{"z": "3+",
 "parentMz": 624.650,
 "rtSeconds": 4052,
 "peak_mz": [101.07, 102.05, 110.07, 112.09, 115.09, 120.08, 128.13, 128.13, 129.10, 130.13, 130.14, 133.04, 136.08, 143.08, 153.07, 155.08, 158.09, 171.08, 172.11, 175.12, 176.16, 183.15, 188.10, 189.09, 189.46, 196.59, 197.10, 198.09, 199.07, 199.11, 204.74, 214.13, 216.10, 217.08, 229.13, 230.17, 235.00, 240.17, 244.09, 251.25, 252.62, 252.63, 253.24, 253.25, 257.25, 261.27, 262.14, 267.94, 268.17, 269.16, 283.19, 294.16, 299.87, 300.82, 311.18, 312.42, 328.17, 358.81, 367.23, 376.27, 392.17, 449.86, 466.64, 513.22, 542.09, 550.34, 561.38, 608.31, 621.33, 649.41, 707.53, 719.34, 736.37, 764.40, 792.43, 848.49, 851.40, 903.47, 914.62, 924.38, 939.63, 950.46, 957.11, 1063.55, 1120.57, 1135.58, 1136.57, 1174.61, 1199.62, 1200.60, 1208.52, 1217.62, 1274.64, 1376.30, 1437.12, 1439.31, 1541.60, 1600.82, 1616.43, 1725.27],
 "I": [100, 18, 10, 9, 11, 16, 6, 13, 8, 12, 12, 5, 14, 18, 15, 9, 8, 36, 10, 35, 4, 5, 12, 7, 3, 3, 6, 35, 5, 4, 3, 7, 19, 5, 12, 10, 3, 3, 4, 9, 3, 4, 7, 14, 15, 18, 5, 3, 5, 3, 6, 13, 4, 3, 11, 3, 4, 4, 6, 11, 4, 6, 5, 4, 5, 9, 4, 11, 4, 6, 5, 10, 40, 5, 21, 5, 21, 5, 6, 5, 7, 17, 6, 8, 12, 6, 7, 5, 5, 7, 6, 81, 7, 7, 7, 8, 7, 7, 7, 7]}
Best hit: (+57.02)-ASEPGRPGLVDQSQFAR
How sure: 75%
Assigned peaks: 175.12 y1, 608.31 y5, 736.37 y6, 851.40 y7, 950.46 y8, 1063.55 y9, 1120.57 y10, 1217.62 y11, 764.40 y14^2+, 216.10 b2, 1136.57 b11, 158.09 y1-17, 229.13 y2-17, 252.63 y4-17^2+, 719.34 y6-17, 1199.62 y11-18, 1200.60 y11-17, 198.09 b2-18, 101.07 a1, 188.10 a2, 155.08 internal PG, 189.09 internal SE-28, 199.07 internal SE-18, 214.13 internal GR, 217.08 internal SE, 244.09 internal DQ, 268.17 internal PGL, 311.18 internal PGR, 367.23 internal PGLV, 102.05 imm E, 112.09 imm R-17, 120.08 imm F

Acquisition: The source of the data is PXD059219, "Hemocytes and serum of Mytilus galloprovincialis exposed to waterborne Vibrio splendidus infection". In terms of species, the sample is from Mytilus galloprovincialis. Sample conditions: run type: fraction series; material: hemocytes; tmt mix: 5 control and 5 Vibrio splendidus infected pools; fraction: high pH fraction 2. Enzyme: trypsin. Instrument of acquisition: LTQ Orbitrap Elite.